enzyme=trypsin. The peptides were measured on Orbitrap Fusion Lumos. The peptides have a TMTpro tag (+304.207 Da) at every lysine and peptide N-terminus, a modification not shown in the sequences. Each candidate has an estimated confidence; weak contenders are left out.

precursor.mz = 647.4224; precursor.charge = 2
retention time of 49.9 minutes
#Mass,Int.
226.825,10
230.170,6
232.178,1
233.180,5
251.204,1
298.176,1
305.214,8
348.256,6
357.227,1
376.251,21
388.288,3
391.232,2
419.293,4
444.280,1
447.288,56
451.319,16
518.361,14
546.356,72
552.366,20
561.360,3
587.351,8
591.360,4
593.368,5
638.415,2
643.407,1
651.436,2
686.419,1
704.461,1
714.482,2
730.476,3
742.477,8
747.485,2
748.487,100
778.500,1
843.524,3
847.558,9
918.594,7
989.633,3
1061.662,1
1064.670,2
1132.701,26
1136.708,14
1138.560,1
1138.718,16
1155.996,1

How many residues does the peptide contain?
Residues: 7.

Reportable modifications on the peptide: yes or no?
The answer is no.

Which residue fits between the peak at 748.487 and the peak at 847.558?
The match is valine (V): gap 99.071, residue mass 99.068.

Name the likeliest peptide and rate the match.
AAVPVTK
Probability: 99%

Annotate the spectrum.
298.176 is int(PVT) | 305.214 is tag ion | 348.256 is a1 | 376.251 is b1 | 419.293 is a2 | 447.288 is b2 | 451.319 is y1 | 518.361 is a3 | 546.356 is b3 | 552.366 is y2 | 638.415 is precursor-H2O++ | 643.407 is b4 | 651.436 is y3 | 714.482 is a5 | 730.476 is y4-H2O | 742.477 is b5 | 748.487 is y4 | 843.524 is b6 | 847.558 is y5 | 918.594 is y6

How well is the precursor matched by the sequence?
Since the calculated m/z is 647.4229, the error works out to -0.8 ppm.

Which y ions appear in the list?
y1, y2, y3, y4, y5 and y6.

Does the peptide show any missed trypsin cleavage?
Zero missed sites.

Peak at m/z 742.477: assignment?
At m/z 742.477 the ion is b5, which denotes the first 5 residues (AAVPV), charge 1+.